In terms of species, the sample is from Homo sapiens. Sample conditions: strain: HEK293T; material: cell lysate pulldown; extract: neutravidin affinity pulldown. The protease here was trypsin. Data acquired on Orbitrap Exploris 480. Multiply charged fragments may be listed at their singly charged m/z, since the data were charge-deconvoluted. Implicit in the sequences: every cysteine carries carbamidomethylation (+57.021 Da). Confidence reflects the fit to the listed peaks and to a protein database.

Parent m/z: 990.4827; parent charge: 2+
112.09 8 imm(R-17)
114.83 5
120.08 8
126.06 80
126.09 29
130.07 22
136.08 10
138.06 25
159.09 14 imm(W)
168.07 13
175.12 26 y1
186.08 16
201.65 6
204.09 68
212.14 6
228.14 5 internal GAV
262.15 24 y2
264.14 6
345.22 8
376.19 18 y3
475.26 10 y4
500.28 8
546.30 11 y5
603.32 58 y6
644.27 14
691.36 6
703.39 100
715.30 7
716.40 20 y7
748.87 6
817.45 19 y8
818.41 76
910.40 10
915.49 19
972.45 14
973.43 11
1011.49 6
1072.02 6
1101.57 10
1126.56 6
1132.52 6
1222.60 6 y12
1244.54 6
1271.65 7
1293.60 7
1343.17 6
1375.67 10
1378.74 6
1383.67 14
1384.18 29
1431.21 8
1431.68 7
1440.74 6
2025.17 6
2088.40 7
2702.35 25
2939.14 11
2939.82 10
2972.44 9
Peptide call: KWTNDLGSNM(+15.99)TIGAVNSR
Match probability: 0.90
Alternatives: KW(+15.99)TNDLGSNMTIGAVNSR (confidence 0.10)
Too few site-determining ions to place the modification firmly.
Molecular formula: C82H134N26O29S; Calculated monoisotopic mass: 1978.9531 Da; Mass error: -1.1 ppm; Intensity explained: 22%; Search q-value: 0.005; Protein: Avidin (AVD, P02701); Species: Gallus gallus; Specificity: one end was not made by the enzyme